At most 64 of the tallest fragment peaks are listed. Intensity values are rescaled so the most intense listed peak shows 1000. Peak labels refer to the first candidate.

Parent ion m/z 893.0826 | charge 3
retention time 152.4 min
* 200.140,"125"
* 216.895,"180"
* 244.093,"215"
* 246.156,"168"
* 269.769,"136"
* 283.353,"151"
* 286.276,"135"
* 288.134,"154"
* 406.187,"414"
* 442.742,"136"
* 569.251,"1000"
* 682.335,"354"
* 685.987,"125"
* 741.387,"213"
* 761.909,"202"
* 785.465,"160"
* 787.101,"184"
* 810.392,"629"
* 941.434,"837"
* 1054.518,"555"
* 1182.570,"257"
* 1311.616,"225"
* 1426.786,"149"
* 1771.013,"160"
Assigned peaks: 246.156 = y(2), 406.187 = y(3), 569.251 = y(4), 682.335 = y(5), 810.392 = y(6), 941.434 = y(7), 1054.518 = y(8), 1182.570 = y(9), 1311.616 = y(10), 244.093 = internal DQ
Candidate: GVDLDQLLDM(ox)SYEQLMQLYC(cam)AR [good, 90%]
Molecular formula: C114H181N29O39S3; Theoretical neutral mass: 2676.2234 Da; Error: +1.0 ppm; Share of listed intensity explained: 68%; Cleavages seen: 9 of 21; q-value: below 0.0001; Order not fixed by the main ion series: G1-Y12, A21-R22

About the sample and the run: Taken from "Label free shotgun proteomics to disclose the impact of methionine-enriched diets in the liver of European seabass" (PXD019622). Sampled organism(s): Dicentrarchus labrax. Recorded for this sample: material: liver; time: 85 days of feeding. The proteins were cleaved with trypsin. Measurements were performed with Q Exactive as the instrument.